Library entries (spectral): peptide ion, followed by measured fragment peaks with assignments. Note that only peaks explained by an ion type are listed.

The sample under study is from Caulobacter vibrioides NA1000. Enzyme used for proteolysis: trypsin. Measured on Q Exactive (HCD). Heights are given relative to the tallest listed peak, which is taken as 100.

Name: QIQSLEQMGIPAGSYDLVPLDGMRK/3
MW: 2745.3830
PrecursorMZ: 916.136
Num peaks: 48
197.1286 8 int VP
214.1547 22 a2
226.1182 5 int PAG
242.1494 11 b2
258.1078 2 int EQ
295.1396 4 y5-NH3^2
313.1503 5 int PAGS
352.1971 6 b3-H2O
353.1797 12 b3-NH3
370.2075 5 b3
408.7220 15 y7^2
439.2290 4 b4-H2O
440.2132 12 b4-NH3
491.2755 29 y4
552.3137 6 b5-H2O
553.2996 7 b5-NH3
591.2404 27 int PAGSYD
606.3026 5 y5
681.3521 4 b6-H2O
682.3424 4 b6-NH3
688.3437 7 y12-H2O^2
699.3657 5 b6
719.3876 4 y6
809.4145 7 b7-H2O
809.9161 50 y15^2
816.4379 100 y7
827.4250 4 b7
894.9648 6 y17^2
895.4644 7 y17^2 13C
910.4670 5 precursor-NH3^3
941.4402 6 b8-NH3
960.4832 5 y18^2
997.4749 13 b9-H2O
1015.4926 11 b9
1016.0090 6 y19-NH3^2
1028.5939 10 y9
1089.0415 5 y20^2
1089.5436 10 y20^2 13C
1110.5646 18 b10-H2O
1128.5604 10 b10
1143.6127 10 y10
1244.6252 5 y23-NH3^2
1306.6771 4 y11
1307.6779 5 y11 13C
1450.7408 6 y13
1451.7443 6 y13 13C
1600.8116 4 y15-H2O
1618.8241 37 y15
ID confidence: 99%

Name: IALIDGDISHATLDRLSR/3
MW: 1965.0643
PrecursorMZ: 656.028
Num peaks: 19
157.1338 29 a2
175.1192 22 y1
185.1286 55 b2
199.1809 18 int LI-CO
227.1753 5 int LI
298.2122 33 b3
531.3389 11 y4
556.9597 7 y15^3
578.3192 9 y10^2
626.3490 5 y11-NH3^2
634.8589 38 y11^2
692.3738 5 y12^2
711.8699 11 y13-H2O^2
720.8816 57 y13^2
778.3954 100 y14^2
834.9376 66 y15^2
882.9721 6 y16-NH3^2
891.4788 41 y16^2
926.9996 21 y17^2
ID confidence: 99%

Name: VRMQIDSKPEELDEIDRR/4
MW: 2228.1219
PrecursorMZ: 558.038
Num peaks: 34
166.1136 11 y2^2
175.1190 13 y1
199.1074 4 int PE-CO
216.1339 9 int SK
227.1020 5 int PE
239.1503 4 b2-NH3
256.1760 2 b2
280.1694 3 y4^2
331.2193 13 y2
344.6902 12 y5^2
356.1449 5 int PEE
424.5456 15 y10^3
487.2805 2 a4
496.2509 7 y12^3
496.5880 9 y12^3 13C
515.2758 13 b4
523.2709 7 y8^2
553.5339 6 precursor-H2O^4
553.7833 4 precursor-NH3^4
578.7843 2 y9-H2O^2
584.2565 5 int PEELD
587.7864 9 y9^2
595.2959 2 b15^3
600.3663 5 a5
628.3660 7 b5
636.3143 100 y10^2
648.3239 2 b11-H2O^2
726.3528 4 b6-NH3
743.3853 53 b6
771.3864 4 b13^2
801.3927 3 y13^2
812.3996 4 b7-H2O
830.4186 18 b7
958.5154 9 b8
ID confidence: 99%